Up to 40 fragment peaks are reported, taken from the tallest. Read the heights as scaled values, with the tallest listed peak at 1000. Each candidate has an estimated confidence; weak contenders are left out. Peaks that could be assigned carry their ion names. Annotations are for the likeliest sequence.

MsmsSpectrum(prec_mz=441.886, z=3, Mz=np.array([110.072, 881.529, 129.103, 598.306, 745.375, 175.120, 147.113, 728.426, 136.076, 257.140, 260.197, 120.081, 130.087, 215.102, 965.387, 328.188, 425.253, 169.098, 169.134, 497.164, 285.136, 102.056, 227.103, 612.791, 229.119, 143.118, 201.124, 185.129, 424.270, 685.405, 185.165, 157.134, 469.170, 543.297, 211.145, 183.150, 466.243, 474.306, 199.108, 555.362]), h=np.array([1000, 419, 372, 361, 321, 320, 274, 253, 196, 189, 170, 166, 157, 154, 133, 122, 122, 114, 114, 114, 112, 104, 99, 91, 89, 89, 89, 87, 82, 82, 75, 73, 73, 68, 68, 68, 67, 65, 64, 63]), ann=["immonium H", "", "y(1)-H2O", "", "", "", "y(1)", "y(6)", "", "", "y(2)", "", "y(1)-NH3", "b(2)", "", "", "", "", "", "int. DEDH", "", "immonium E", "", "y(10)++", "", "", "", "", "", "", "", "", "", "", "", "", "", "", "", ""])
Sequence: VDEDHPEIELK
Confidence: near certain, 99%
Mods: none
Elemental formula: C57H90N14O22
Bonds covered: 5 of 10
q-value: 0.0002
From protein: PP2C-family Ser/Thr phosphatase (pstP1, A0ABY3Z268)
Position in protein: 402-412
Taxon: Streptomyces rimosus
Measured neutral mass: 1322.636 Da

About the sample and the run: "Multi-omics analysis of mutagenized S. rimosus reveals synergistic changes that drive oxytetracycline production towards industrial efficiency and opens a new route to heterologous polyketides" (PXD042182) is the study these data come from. The sample was taken from Streptomyces rimosus subsp. rimosus. Experimental condition: material: cells. Digestion protease: trypsin. MS/MS acquired on Q Exactive HF. Charge deconvolution was applied to those fragments whose charge was readable.